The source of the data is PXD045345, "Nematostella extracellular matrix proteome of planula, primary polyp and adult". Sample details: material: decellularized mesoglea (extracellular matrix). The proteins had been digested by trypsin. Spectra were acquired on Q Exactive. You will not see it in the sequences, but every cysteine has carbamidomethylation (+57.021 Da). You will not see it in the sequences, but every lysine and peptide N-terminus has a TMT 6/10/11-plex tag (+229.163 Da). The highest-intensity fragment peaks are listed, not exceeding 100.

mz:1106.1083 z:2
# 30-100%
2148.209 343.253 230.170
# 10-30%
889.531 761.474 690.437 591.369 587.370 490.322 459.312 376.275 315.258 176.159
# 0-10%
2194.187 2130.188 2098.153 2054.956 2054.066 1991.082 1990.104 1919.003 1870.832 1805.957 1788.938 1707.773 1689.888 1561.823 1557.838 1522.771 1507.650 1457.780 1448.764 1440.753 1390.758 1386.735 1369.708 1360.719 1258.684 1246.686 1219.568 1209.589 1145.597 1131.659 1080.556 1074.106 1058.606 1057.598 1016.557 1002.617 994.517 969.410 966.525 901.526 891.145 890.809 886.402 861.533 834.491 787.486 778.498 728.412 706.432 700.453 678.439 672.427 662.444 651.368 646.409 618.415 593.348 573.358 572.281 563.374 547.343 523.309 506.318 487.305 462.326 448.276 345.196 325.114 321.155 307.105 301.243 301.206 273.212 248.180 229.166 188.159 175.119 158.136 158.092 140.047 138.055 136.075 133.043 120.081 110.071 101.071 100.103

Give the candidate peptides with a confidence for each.
1. IFTVAQLEDNSIQM(ox)K (0.99)

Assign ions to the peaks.
mz,ion
376.275,y1+
523.309,y2+
651.368,y3+
1080.556,y7+
1209.589,y8+
343.253,b1+
490.322,b2+
591.369,b3+
690.437,b4+
761.474,b5+
889.531,b6+
1002.617,b7+
1131.659,b8+
1246.686,b9+
1360.719,b10+
459.312,y2-CH4SO+
587.370,y3-CH4SO+
700.453,y4-CH4SO+
787.486,y5-CH4SO+
901.526,y6-CH4SO+
1016.557,y7-CH4SO+
1145.597,y8-CH4SO+
1258.684,y9-CH4SO+
1386.735,y10-CH4SO+
1457.780,y11-CH4SO+
573.358,b3-H2O+
672.427,b4-H2O+
315.258,a1+
462.326,a2+
563.374,a3+
662.444,a4+
861.533,a6+
1074.106,p-CH4SO++
101.071,immonium Q
120.081,immonium F
230.170,tag ion

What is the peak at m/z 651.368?
m/z 651.368 is labelled y3+, which refers to the last 3 residues (QMK), charge 1+.

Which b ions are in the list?
b1, b2, b3, b4, b5, b6, b7, b8, b9 and b10.

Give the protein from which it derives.
Solute carrier family 12 member 9 (NEMVEDRAFT_v1g246035, A7SLI2), residues 698 to 712.